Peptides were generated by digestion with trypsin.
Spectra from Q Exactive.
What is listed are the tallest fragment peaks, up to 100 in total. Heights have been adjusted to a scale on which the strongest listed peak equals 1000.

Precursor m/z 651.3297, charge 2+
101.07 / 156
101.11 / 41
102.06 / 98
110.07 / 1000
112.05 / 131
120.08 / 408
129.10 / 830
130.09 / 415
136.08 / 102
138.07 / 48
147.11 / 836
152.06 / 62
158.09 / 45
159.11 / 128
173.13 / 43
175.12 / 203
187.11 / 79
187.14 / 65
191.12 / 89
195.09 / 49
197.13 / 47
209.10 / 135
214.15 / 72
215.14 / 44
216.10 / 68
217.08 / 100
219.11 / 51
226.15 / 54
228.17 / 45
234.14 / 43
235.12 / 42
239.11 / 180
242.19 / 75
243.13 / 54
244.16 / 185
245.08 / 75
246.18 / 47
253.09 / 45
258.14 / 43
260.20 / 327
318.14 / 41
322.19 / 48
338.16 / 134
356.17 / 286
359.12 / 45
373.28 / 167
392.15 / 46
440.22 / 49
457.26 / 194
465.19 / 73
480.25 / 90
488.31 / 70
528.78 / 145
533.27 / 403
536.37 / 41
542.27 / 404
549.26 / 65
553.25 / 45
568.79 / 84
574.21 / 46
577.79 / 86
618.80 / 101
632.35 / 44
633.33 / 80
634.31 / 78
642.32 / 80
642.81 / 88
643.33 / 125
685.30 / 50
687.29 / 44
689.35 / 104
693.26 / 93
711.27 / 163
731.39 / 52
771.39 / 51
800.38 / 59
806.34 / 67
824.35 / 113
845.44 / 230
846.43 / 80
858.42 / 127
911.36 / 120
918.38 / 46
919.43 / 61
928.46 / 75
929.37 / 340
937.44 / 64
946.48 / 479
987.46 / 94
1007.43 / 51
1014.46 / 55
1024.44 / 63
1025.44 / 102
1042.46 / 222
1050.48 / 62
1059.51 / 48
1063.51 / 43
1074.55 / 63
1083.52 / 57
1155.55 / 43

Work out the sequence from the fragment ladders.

The precursor ion at m/z 651.3297 carries charge 2+, so its neutral mass is 1300.645 Da.

From a start of water plus a proton (19.018), the y ions read from the C-terminal end:
y1 147.11: +128.09 = K
y2 260.20: +113.09 = L/I
y3 373.28: +113.08 = L/I
y4 488.31: +115.03 = D
y6 731.39: +243.08 = tentatively D + Q, or E + N, order unknown
y7 845.44: +114.05 = N
y8 946.48: +101.04 = T
Step from the final y ion to the whole peptide (MH+): 355.17 = a stretch that the mass alone does not identify

Starting from a proton (1.007), the b series reads from the N-terminus:
b2 219.11: +218.10 = tentatively A + F, order unknown
b3 356.17: +137.06 = H
b? 685.30: +329.13 = a stretch that the mass alone does not identify
b? 929.37: +244.07 = tentatively D + E, or M(+15.99) + P, order unknown
b? 1042.46: +113.09 = L/I
b? 1155.55: +113.09 = L/I
What remains between the final b ion and the whole peptide (MH+, less water)? 128.09 = K

Between the cleavages of b 685.30 and y 731.39, by the precursor mass: 114.03 = N
Between the cleavages of b 685.30 and y 488.31, by the precursor mass: 129.05 = E

Result: (218.10 Da)HTNNEDLLK, incomplete where a mass is shown. I and L are not distinguished.

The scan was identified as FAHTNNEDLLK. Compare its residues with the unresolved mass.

- FA: calculated 218.106, observed 218.10
Its calculated mass is 1300.641 Da, and the precursor gives 1300.645.

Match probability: 0.99
Peak assignments: Imm-K (101.11); Imm-E (102.06); Imm-H (110.07); Imm-F (120.08); y1-H2O (129.10); y1-NH3 (130.09); y1 (147.11); a2 (191.12); internal AH (209.10); internal TN (216.10); internal ED-CO (217.08); b2 (219.11); internal HT (239.11); y2-H2O (242.19); internal ED (245.08); y2 (260.20); b3-H2O (338.16); b3 (356.17); internal NED (359.12); y3 (373.28); b8++ (465.19); y4 (488.31); y9-H2O++ (533.27); y9++ (542.27); b5-H2O (553.25); y10-H2O++ (568.79); y10++ (577.79); parent-H2O++ (642.32); parent-NH3++ (642.81); b6 (685.30); y6 (731.39); y7 (845.44); b8-H2O (911.36); b8 (929.37); y8 (946.48); a9 (1014.46); b9-H2O (1024.44); b9 (1042.46); b10 (1155.55)